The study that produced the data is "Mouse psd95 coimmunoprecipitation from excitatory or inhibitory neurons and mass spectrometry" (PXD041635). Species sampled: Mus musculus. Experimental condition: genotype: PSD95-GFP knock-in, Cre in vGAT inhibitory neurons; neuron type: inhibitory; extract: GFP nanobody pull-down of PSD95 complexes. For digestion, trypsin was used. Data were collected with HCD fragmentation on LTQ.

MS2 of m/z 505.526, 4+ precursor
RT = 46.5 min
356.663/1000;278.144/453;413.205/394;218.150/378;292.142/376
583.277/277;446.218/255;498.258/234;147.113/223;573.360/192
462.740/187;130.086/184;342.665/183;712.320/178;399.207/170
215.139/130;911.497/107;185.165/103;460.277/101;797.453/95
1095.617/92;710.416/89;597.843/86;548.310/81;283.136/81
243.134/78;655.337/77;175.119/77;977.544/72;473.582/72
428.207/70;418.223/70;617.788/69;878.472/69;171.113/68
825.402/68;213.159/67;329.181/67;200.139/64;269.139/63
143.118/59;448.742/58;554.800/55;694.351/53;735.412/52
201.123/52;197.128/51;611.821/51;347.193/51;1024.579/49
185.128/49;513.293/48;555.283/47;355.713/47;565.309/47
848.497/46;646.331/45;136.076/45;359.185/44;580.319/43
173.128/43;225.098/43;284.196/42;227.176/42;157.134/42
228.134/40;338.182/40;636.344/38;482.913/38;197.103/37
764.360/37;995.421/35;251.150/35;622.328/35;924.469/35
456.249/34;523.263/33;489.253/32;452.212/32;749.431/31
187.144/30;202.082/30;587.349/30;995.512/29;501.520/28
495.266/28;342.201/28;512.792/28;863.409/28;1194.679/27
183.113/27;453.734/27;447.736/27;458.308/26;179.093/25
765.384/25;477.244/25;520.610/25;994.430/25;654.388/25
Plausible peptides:
* RAMSHEIVALNSHLLEAK [99%]
PTMs: none
Molecular formula: C87H147N27O26S
Monoisotopic mass: 2018.0731 Da
Bond coverage: 16 of 17
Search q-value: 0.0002
Source protein: Brain-enriched guanylate kinase-associated protein (Begain, Q68EF6)
Residues: 90-107
Residues whose order the peaks leave open: R1-A2
Fragment assignments: 130.086 = y1-NH3, 143.118 = int(VA-CO), 147.113 = y1, 157.134 = int(AL-CO), 171.113 = int(VA), 185.128 = int(AL), 185.165 = int(IV-CO), 197.103 = int(SH-CO), 200.139 = y2-H2O, 201.123 = y2-NH3, 202.082 = int(NS), 213.159 = int(IV), 215.139 = int(EI-CO), 218.150 = y2, 225.098 = int(SH), 227.176 = int(LL), 228.134 = int(LN), 243.134 = int(EI), 251.150 = int(HL), 283.136 = b5-H2O 2+, 284.196 = int(IVA), 292.142 = b5 2+, 329.181 = y3-H2O, 338.182 = int(SHL), 342.201 = y9 3+, 347.193 = y3, 355.713 = y6 2+, 356.663 = b6 2+, 359.185 = b3, 413.205 = b7 2+, 418.223 = a4, 428.207 = b4-H2O, 446.218 = b4, 447.736 = y8-NH3 2+, 448.742 = y16 4+, 453.734 = b8-H2O 2+, 456.249 = y8 2+, 460.277 = y4, 462.740 = b8 2+, 482.913 = b13 3+, 489.253 = b9-H2O 2+, 498.258 = b9 2+, 512.792 = y9 2+, 520.610 = b14 3+, 548.310 = y10 2+, 554.800 = b10 2+, 555.283 = a5, 573.360 = y5, 583.277 = b5, 597.843 = y11 2+, 611.821 = b11 2+, 646.331 = b12-H2O 2+, 654.388 = y12 2+, 655.337 = b12 2+, 710.416 = y6, 712.320 = b6, 797.453 = y7, 825.402 = b7, 911.497 = y8, 924.469 = b8, 995.512 = b9, 1024.579 = y9, 1095.617 = y10, 1194.679 = y11